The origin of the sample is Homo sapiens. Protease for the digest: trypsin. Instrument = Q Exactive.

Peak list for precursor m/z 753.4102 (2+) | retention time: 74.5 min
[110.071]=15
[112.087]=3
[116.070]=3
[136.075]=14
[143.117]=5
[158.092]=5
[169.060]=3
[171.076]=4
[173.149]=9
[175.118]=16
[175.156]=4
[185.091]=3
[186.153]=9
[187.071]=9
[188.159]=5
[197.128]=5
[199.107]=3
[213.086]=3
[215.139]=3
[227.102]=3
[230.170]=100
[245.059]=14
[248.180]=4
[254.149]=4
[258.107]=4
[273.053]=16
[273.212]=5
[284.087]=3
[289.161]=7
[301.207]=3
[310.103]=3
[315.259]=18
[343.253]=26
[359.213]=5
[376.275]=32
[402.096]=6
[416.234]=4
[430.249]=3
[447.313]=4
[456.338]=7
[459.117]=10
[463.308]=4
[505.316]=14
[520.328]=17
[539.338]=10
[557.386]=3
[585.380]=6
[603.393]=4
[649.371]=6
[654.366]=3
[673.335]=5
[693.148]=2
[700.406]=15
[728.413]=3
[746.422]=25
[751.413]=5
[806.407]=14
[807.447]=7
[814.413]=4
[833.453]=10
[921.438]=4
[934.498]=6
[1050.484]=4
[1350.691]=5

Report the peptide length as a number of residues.
Residues: 9.

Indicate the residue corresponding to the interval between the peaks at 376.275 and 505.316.
A gap of 129.041 fits glutamate (E), residue mass 129.043.

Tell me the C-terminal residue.
Lysine, written K.

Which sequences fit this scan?
[+229.1629]-IIEN[+0.9840]GEN[+0.9840]EK[+229.1629]
Chance of being right: 99%
Lower-ranked matches: none found

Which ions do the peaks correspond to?
376.28 [y1] | 505.32 [y2] | 806.41 [y5] | 921.44 [y6] | 1050.48 [y7] | 343.25 [b1] | 456.34 [b2] | 585.38 [b3] | 700.41 [b4] | 315.26 [a1] | 557.39 [a3] | 230.17 [intact tag]